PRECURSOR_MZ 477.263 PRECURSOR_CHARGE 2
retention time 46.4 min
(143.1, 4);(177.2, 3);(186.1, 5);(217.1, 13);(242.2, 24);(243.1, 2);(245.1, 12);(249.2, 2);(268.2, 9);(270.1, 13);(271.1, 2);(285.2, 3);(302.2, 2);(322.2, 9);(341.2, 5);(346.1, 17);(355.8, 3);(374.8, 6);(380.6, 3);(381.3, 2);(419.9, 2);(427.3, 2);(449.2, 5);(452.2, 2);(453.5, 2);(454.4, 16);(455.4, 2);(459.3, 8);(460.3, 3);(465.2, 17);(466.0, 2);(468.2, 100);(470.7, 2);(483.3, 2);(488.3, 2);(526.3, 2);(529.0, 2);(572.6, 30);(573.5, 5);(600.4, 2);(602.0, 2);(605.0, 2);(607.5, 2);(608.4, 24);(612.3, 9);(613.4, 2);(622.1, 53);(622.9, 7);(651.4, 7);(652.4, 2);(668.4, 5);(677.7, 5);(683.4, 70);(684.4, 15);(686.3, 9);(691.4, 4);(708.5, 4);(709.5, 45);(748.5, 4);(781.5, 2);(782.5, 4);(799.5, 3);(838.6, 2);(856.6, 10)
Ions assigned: 217.1 -> a2 | 245.1 -> b2 | 268.2 -> y2 | 346.1 -> b3 | 468.2 -> p-H2O 2+ | 608.4 -> y5 | 668.4 -> b6-H2O | 686.3 -> b6 | 691.4 -> y6-H2O | 709.5 -> y6 | 781.5 -> b7-H2O | 799.5 -> b7 | 856.6 -> y7
Interpretation: PFTPNEIK(+8)
Confidence: almost certain, 99%
Molecular formula: C38[13C]6H68N8[15N]2O13
Theoretical neutral mass: 952.5109 Da
Matched intensity: 40%
Bonds covered: 5 of 7
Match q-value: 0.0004
Protein match: Uncharacterized protein (NWMN_1102, A0A0H3KFX5)
Order not fixed by the main ion series: P4-E6

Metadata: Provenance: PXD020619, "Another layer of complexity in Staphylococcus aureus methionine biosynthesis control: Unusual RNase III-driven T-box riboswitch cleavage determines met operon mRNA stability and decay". This sample is of Staphylococcus aureus subsp. aureus str. Newman origin. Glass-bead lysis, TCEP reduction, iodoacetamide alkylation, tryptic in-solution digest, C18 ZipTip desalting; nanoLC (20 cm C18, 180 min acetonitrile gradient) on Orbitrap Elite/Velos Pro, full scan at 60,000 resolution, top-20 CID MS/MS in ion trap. The sample was digested using trypsin. Precursor fragmentation: CID. The fragment scans are low resolution (about ±0.5 m/z).